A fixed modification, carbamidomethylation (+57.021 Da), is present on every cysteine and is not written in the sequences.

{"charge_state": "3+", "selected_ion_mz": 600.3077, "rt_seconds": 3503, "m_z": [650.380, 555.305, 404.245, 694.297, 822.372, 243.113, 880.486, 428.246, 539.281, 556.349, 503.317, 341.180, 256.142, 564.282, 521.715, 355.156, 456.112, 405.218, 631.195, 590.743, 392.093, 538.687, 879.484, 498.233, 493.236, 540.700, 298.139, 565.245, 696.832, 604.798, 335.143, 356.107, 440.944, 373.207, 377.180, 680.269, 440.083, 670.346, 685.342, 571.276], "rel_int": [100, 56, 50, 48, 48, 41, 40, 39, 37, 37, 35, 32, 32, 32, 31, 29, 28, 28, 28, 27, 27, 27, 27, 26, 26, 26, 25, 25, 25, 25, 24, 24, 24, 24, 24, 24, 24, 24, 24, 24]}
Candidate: SITGTLMTDTQFVSAVK
Estimated confidence: 90%
Mods: none
Elemental formula: C78H131N19O27S
Precursor mass error: -9.4 ppm
Share of listed intensity explained: 33%
Cleavages seen: 5 of 16
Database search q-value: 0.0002
Neutral mass: 1797.901 Da
Peak assignments: 404.245 = y4, 503.317 = y5, 650.380 = y6, 879.484 = y8, 670.346 = y12++, 539.281 = y10-H2O++, 604.798 = y11-H2O++, 341.180 = b4-H2O, 555.305 = b6-H2O, 373.207 = internal ITGT, 377.180 = internal TQF

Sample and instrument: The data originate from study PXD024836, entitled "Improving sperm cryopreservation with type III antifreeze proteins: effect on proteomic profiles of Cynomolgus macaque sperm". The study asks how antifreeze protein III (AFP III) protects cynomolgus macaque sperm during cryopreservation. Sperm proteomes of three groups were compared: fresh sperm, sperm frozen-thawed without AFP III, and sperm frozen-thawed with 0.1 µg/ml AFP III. Washed sperm were sonicated in lysis buffer, and protein was quantified by BCA and digested with trypsin. Peptides were separated on a 25 cm C18 column with a nanoElute UHPLC and analysed label-free on a timsTOF Pro in PASEF mode. Experimental condition: organism: Macaca fascicularis; material: sperm. The protein sample was treated with trypsin for digestion. MS used: timsTOF Pro.